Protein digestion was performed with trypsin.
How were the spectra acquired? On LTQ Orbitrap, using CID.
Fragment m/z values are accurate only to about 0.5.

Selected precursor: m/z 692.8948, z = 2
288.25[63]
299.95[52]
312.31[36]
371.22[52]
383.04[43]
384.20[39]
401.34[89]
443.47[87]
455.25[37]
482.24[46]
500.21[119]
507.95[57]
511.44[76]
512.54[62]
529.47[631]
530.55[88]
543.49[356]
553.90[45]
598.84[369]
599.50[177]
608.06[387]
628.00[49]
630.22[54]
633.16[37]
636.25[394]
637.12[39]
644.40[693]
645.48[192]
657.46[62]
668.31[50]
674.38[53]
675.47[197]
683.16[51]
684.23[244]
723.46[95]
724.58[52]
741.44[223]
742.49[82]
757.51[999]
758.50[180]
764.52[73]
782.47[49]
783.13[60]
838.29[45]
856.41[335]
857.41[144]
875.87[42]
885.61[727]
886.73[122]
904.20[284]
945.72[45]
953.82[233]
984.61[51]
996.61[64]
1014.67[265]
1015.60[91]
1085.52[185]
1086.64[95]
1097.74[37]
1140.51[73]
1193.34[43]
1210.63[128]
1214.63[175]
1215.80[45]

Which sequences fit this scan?
AVEAEKIDQILR
Match confidence: secure, 99%
Next best: nothing close

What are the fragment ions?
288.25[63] y2
299.95[52] none
312.31[36] none
371.22[52] b4
383.04[43] none
384.20[39] none
401.34[89] y3
443.47[87] y7^2
455.25[37] none
482.24[46] b5-H2O
500.21[119] b5
507.95[57] y8^2
511.44[76] y4-H2O
512.54[62] none
529.47[631] y4
530.55[88] y4 iso1
543.49[356] y9^2
553.90[45] none
598.84[369] none
599.50[177] none
608.06[387] y10^2
628.00[49] none
630.22[54] none
633.16[37] none
636.25[394] none
637.12[39] none
644.40[693] y5
645.48[192] y5 iso1
657.46[62] y11^2
668.31[50] none
674.38[53] none
675.47[197] none
683.16[51] none
684.23[244] p-H2O^2
723.46[95] b7-H2O
724.58[52] b7-H2O iso1
741.44[223] b7
742.49[82] b7 iso1
757.51[999] y6
758.50[180] y6 iso1
764.52[73] none
782.47[49] none
783.13[60] none
838.29[45] none
856.41[335] b8
857.41[144] b8 iso1
875.87[42] none
885.61[727] y7
886.73[122] y7 iso1
904.20[284] none
945.72[45] none
953.82[233] none
984.61[51] b9
996.61[64] y8-H2O
1014.67[265] y8
1015.60[91] y8 iso1
1085.52[185] y9
1086.64[95] y9 iso1
1097.74[37] b10
1140.51[73] none
1193.34[43] none
1210.63[128] b11
1214.63[175] y10
1215.80[45] y10 iso1

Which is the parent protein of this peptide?
Albonoursin synthase (albA_1, A0A1F2PIL0, Acetobacterium wieringae), residues 17 to 28; it is shared, with other genes numbering 1.

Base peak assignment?
Ion y6 is the peak at m/z 757.51: the last 6 residues (IDQILR), charge 1+.

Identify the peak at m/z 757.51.
The m/z 757.51 peak is y6, meaning the last 6 residues (IDQILR), charge 1+.